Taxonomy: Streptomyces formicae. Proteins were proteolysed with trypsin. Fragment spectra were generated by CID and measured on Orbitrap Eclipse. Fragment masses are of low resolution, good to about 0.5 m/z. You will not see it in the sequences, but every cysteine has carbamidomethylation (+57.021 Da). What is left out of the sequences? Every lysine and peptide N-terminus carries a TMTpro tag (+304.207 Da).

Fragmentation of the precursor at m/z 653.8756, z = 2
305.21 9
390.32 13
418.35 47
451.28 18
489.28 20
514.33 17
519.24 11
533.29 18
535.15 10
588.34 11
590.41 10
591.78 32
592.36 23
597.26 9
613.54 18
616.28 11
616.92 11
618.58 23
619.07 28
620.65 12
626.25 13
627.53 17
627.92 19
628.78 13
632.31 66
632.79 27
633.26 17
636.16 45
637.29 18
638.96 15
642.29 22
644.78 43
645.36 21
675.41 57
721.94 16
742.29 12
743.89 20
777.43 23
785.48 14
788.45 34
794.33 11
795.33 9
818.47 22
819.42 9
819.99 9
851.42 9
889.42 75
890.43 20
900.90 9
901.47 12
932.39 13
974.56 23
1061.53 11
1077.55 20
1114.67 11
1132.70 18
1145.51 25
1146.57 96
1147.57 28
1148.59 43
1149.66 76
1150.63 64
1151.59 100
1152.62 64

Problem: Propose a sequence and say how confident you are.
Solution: LAGEIWSAR [99%]

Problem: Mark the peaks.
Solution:
- 889.42: y8
- 632.31: y5
- 675.41: b4
- 418.35: b1
- 644.78: precursor-H2O++
- 788.45: b5
- 974.56: b6
- 818.47: y7
- 489.28: b2
- 890.43: y8 isotope
- 1132.70: b8
- 390.32: a1
- 1061.53: b7
- 519.24: y4
- 1114.67: b8-H2O
- 819.42: y7 isotope

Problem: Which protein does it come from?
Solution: Activity regulator of membrane protease YbbK (KY5_1700c, A0A291Q5A7), residues 107 to 115; number of other genes with the same peptide: 1.

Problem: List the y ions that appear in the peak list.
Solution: y4, y5, y7 and y8.